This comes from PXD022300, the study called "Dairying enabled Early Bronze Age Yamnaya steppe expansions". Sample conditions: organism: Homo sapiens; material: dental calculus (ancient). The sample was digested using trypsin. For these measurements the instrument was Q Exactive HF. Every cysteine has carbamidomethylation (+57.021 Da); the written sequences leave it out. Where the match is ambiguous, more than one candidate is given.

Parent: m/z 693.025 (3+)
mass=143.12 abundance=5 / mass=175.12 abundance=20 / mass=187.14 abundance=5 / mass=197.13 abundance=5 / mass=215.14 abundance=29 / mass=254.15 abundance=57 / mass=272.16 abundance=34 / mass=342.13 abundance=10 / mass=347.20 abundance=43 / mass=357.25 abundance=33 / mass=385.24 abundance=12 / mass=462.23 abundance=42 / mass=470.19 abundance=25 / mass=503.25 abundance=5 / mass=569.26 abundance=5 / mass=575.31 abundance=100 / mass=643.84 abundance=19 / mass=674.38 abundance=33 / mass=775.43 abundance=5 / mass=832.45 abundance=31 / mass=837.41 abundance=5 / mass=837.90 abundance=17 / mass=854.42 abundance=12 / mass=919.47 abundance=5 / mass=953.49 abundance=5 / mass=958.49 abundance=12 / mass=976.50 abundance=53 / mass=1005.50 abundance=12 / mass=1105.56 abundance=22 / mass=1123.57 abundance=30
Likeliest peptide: ITGLPEN(deam)QVFGSGTVLDTAR isolated at M+1
How sure: 70%
Runners-up: ITGLPENQ(deam)VFGSGTVLDTAR isolated at M+1 [20%]
Precursor neutral mass: 2076.053 Da (M+1 peak)
Explained peaks, taking the likeliest candidate: 575.31 is y5, 254.15 is b3-H2O, 976.50 is y10, 347.20 is y3, 462.23 is y4, 272.16 is b3, 357.25 is a4, 674.38 is y6, 832.45 is y8, 1123.57 is y11, 215.14 is b2, 470.19 is PEN(deam)Q internal, 1105.56 is y11-H2O, 175.12 is y1, 837.90 is y16-NH3^2+, 385.24 is b4, 958.49 is y10-H2O, 854.42 is b8, 342.13 is PEN(deam) internal, 197.13 is b2-H2O, 187.14 is a2, 953.49 is b9, 775.43 is y7, 919.47 is y9, 569.26 is PEN(deam)QV internal